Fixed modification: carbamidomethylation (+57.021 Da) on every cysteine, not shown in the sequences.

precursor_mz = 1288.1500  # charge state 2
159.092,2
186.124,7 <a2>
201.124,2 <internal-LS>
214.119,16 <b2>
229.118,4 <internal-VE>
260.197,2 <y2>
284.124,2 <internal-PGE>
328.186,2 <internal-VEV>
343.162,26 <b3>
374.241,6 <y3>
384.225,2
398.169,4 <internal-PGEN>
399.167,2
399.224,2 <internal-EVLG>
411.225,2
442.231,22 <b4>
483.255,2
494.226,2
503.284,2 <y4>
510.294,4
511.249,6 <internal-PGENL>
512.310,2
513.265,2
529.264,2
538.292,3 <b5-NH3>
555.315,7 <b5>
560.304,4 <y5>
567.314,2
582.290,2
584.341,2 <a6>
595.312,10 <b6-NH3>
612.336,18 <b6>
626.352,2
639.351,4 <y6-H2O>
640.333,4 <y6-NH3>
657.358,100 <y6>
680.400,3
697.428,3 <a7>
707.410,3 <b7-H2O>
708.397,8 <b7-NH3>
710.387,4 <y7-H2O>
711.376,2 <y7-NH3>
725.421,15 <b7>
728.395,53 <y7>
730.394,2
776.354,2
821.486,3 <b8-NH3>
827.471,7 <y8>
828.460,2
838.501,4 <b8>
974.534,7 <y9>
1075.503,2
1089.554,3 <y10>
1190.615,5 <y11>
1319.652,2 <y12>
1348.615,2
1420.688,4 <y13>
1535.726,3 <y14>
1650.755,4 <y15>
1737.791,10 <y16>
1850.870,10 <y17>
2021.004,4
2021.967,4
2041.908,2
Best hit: NVEVLGILSDDTETDFVAPGENLK
Reliability: 0.99
Mods: none
Precursor mass error: +6.0 ppm
Cleavages seen: 21 of 23
Protein match: Eukaryotic peptide chain release factor GTP-binding subunit ERF3B (GSPT2, Q8IYD1)
Protein's organism: Homo sapiens
Neutral mass: 2574.285 Da
Order taken from the database: N1-V2, L23-K24

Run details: The sample material stems from Homo sapiens. For these spectra the fragmentation method was HCD.